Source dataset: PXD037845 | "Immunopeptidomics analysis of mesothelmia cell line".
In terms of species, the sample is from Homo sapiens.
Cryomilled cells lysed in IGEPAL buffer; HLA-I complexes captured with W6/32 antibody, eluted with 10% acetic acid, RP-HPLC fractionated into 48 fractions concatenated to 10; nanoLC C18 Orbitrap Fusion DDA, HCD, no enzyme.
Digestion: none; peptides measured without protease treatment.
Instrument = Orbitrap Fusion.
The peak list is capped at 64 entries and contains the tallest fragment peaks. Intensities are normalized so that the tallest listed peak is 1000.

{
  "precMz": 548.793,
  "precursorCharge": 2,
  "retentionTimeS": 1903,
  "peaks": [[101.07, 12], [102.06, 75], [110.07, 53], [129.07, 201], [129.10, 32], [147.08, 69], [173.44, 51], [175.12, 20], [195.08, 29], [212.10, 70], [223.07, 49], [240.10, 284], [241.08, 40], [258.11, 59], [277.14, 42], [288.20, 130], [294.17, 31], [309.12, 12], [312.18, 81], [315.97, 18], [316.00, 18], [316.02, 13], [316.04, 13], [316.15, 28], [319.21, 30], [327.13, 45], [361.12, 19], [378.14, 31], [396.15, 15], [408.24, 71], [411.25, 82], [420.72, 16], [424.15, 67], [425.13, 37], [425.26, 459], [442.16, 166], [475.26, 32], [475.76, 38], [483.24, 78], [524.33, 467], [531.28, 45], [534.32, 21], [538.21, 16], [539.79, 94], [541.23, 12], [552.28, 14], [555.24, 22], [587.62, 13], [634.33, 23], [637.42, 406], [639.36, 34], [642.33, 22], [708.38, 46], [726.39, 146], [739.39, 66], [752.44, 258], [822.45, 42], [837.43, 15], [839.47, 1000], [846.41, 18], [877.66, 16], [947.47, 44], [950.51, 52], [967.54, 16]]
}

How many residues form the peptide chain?
9 residues long.

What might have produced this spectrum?
EQSDLVHRI (near certain, 99%)

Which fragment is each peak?
immonium Q (101.07) | a1 (102.06) | immonium H (110.07) | b2-H2O (240.10) | b2-NH3 (241.08) | b2 (258.11) | y2 (288.20) | internal HR (294.17) | internal SDL (316.15) | y5^2 (319.21) | b3-H2O (327.13) | y3-NH3 (408.24) | y3 (425.26) | b4-H2O (442.16) | y8-H2O^2 (475.26) | y8-NH3^2 (475.76) | b8^2 (483.24) | y4 (524.33) | p-H2O^2 (539.79) | b5-H2O (555.24) | y5 (637.42) | y6 (752.44) | y7-NH3 (822.45) | y7 (839.47) | b8-H2O (947.47) | y8-NH3 (950.51) | y8 (967.54)

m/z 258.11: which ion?
The signal at m/z 258.11 is annotated b2: the first 2 residues (EQ), charge 1+.

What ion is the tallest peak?
mz=839.47; ion=y7; description=the last 7 residues (SDLVHRI), charge 1+

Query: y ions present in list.
y2, y3, y4, y5, y6, y7 and y8.